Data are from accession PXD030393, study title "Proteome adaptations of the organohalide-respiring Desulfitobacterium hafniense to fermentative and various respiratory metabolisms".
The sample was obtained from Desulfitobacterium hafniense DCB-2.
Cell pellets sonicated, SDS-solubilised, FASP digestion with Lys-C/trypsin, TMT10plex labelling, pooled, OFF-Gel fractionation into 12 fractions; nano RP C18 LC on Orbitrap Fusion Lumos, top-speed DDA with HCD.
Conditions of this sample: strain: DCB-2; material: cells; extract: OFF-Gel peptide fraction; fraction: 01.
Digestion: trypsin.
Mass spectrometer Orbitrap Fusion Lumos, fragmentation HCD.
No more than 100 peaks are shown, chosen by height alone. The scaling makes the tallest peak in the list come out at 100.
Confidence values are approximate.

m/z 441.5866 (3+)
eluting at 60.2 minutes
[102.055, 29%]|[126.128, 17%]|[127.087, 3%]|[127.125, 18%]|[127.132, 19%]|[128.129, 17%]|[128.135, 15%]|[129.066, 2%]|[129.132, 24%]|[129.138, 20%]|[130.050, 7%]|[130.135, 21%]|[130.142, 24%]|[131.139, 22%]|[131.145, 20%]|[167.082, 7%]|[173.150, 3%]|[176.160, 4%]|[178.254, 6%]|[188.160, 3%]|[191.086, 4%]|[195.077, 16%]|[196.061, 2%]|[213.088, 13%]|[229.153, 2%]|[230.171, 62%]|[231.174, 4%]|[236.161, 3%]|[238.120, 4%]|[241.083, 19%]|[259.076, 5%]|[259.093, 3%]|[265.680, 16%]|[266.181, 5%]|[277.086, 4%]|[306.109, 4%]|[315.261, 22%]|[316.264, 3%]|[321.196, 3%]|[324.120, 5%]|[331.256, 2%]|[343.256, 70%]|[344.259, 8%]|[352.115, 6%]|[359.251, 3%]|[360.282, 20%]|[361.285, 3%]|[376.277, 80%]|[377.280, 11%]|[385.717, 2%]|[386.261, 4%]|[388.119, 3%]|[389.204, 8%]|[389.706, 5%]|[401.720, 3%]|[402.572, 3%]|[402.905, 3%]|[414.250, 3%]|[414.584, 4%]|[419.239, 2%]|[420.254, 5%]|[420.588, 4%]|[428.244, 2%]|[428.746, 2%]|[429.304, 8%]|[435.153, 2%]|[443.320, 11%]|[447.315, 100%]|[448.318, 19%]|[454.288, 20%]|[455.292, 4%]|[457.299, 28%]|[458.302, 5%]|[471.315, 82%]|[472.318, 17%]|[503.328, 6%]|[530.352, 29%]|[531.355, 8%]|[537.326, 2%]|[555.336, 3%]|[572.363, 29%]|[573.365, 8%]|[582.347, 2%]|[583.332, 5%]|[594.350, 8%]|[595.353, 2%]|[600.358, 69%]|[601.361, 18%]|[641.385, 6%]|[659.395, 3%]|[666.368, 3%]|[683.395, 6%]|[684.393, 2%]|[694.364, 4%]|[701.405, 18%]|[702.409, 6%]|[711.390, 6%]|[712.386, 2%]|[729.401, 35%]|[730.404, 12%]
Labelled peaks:
* 447.315 = y2+
* 471.315 = b2+
* 376.277 = y1+
* 343.256 = b1+
* 600.358 = b3+
* 230.171 = whole tag
* 729.401 = b4+
* 572.363 = a3+
* 102.055 = immonium E
* 530.352 = y3-CH4SO+
* 130.142 = reporter
* 129.132 = reporter
* 315.261 = a1+
* 131.139 = reporter
* 130.135 = reporter
* 131.145 = reporter
* 129.138 = reporter
* 454.288 = b2-NH3+
* 127.132 = reporter
* 241.083 = internal EE-H2O
* 448.318 = y2+ isotope
* 601.361 = b3+ isotope
* 127.125 = reporter
* 701.405 = a4+
* 128.129 = reporter
* 126.128 = reporter
* 472.318 = b2+ isotope
* 128.135 = reporter
* 730.404 = b4+ isotope
* 443.320 = a2+
* 377.280 = y1+ isotope
* 573.365 = a3+ isotope
* 344.259 = b1+ isotope
* 429.304 = y2-H2O+
* 531.355 = y3-CH4SO+ isotope
* 594.350 = y3+
* 711.390 = b4-H2O+
* 702.409 = a4+ isotope
* 583.332 = b3-NH3+
* 259.076 = internal EM[Oxidation]-H2O
* 420.254 = p-CH4SO+++
* 277.086 = internal EM[Oxidation]
* 420.588 = p-CH4SO+++ isotope
* 455.292 = b2-NH3+ isotope
* 231.174 = whole tag isotope
* 659.395 = y4-CH4SO+
* 316.264 = a1+ isotope
* 259.093 = internal EE
* 359.251 = y1-NH3+
* 595.353 = y3+ isotope
* 582.347 = b3-H2O+
Proposed peptide: [TMT6plex]-LQEEM[Oxidation]AK[TMT6plex] [99%]
Formula: C51[13C]8H101N11[15N]2O18S
Monoisotopic mass: 1321.7317 Da
Cleavages seen: 6 of 6
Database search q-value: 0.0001
Protein match: Nucleoid-associated protein Dhaf_0051 (Dhaf_0051, B8FY15)
Organism: Desulfitobacterium hafniense
Precursor neutral mass: 1321.738 Da